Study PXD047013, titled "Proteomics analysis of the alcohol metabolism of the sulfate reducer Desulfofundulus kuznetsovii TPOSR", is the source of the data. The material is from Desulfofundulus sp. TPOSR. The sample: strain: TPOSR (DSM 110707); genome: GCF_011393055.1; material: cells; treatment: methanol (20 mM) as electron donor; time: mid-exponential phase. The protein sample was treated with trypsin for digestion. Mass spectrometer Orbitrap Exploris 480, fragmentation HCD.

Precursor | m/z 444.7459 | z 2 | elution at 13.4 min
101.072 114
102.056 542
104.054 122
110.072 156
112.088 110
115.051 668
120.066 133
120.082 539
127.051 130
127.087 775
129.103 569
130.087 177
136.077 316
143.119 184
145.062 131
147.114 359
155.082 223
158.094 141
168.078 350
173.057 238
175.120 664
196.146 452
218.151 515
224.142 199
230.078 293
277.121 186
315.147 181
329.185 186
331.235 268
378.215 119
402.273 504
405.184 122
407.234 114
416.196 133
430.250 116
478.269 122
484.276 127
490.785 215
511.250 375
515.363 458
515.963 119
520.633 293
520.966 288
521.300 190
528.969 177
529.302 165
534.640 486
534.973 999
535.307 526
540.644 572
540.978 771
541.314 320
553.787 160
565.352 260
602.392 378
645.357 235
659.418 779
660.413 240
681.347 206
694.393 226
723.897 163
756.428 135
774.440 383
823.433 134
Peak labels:
m/z 147.11: y1
m/z 218.15: y2
m/z 331.24: y3
m/z 402.27: y4
m/z 515.36: y5
m/z 602.39: y6
m/z 659.42: y7
m/z 774.44: y8
m/z 115.05: b2
m/z 230.08: b3
m/z 129.10: y1-H2O
m/z 130.09: y1-NH3
m/z 756.43: y8-H2O
m/z 407.23: y9-H2O++
m/z 329.19: GSLA internal
Top hit: GGDGSLAIAK
Probability correct: 99%
Formula: C37H65N11O14
Theoretical neutral mass: 887.4712 Da
Precursor error: +6.7 ppm
Share of listed intensity explained: 30%
Cleavages seen: 8 of 9
Observed mass: 887.477 Da
Cleavage: one end was not made by the enzyme
Stretches of unproven order: none